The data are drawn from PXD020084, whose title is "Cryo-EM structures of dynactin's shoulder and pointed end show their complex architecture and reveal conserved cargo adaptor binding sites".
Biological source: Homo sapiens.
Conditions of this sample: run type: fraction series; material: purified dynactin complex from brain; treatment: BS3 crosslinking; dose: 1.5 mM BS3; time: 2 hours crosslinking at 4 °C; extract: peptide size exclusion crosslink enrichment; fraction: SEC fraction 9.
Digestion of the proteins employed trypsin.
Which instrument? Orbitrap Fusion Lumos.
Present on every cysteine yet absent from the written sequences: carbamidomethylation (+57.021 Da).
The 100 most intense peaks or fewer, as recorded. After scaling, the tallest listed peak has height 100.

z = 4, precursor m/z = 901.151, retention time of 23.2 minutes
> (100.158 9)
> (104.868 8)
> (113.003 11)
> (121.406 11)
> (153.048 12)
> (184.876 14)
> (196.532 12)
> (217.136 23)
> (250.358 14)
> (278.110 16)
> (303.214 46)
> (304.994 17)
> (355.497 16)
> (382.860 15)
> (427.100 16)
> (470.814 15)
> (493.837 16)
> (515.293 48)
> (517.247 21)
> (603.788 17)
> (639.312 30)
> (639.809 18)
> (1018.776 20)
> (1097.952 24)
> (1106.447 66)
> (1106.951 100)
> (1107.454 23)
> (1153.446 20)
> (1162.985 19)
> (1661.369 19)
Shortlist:
1) MLPHAPGVQM(ox)QAIPEDAVHEDSGDEDGEDPDKR (confidence 35%)
2) M(ox)LPHAPGVQMQAIPEDAVHEDSGDEDGEDPDKR (confidence 25%)
3) other (confidence 40%)
Ion assignments, taking the likeliest candidate:
1106.951	y20++ iso1
1106.447	y20++
515.293	y4+
303.214	y2+
639.312	b12++
1107.454	y20++ iso2
217.136	a2+
1162.985	y21++
639.809	b12++ iso1
603.788	b11++